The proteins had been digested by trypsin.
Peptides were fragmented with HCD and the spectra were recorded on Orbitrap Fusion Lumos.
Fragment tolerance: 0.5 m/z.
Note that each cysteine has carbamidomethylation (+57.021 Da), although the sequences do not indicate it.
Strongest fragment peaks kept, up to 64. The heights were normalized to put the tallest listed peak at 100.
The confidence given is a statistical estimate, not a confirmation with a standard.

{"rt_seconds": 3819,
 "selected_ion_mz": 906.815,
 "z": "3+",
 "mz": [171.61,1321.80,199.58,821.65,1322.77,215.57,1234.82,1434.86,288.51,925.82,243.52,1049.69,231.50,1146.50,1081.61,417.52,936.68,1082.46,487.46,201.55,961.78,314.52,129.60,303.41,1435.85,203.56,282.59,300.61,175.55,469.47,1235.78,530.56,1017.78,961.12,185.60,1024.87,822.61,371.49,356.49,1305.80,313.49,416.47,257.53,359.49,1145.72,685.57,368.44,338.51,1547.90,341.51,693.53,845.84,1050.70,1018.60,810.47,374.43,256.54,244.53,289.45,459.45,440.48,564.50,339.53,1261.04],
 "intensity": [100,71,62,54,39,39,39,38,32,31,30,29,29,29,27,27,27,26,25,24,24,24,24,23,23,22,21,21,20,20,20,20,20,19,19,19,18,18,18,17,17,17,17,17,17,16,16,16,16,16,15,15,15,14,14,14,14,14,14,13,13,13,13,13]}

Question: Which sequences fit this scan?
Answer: VVTEGAGALACAALLSGKLDQYIQNR, near certain

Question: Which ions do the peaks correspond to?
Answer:
mz,ion
199.58,b2
215.57,b4^2+
417.52,y3
530.56,y4
685.57,b8
693.53,y5
821.65,y6
822.61,y6 13C
845.84,y15^2+
925.82,y16^2+
936.68,y7
961.12,y17^2+
1017.78,y18^2+
1049.69,y8
1050.70,y8 13C
1081.61,y20^2+
1145.72,y22^2+
1234.82,y10
1235.78,y10 13C
1261.04,y24^2+
1321.80,y11
1322.77,y11 13C
1434.86,y12
1435.85,y12 13C
1547.90,y13

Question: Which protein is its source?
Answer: L-threonine dehydratase catabolic TdcB (tdcB, P0AGF8), residues 279 to 304.